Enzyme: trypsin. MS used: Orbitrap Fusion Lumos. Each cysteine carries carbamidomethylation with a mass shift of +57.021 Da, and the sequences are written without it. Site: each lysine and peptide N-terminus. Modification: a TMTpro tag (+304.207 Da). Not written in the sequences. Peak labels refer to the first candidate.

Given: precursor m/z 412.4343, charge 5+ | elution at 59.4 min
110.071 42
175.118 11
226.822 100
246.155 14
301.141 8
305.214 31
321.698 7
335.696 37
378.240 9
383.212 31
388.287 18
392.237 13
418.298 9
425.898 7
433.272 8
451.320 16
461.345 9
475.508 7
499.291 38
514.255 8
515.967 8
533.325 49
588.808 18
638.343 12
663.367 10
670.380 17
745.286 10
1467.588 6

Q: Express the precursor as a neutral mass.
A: 2057.135 Da, which is the difference m/z − 1.00728 multiplied by 5.

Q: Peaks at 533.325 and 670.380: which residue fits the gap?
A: The gap amounts to 137.055; the matching residue is histidine (H) at residue mass 137.059.

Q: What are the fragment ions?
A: [(175.118, "y1"), (246.155, "y2"), (383.212, "y3"), (514.255, "y4"), (588.808, "y7^2+"), (638.343, "y8^2+"), (425.898, "y8^3+"), (418.298, "b1"), (533.325, "b2"), (670.380, "b3"), (335.696, "b3^2+"), (392.237, "b4^2+"), (663.367, "internal DDK"), (110.071, "H immonium"), (305.214, "whole tag")]

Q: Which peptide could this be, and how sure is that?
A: LN(+0.98)HLVDDKMHAR
Assignment confidence: almost certain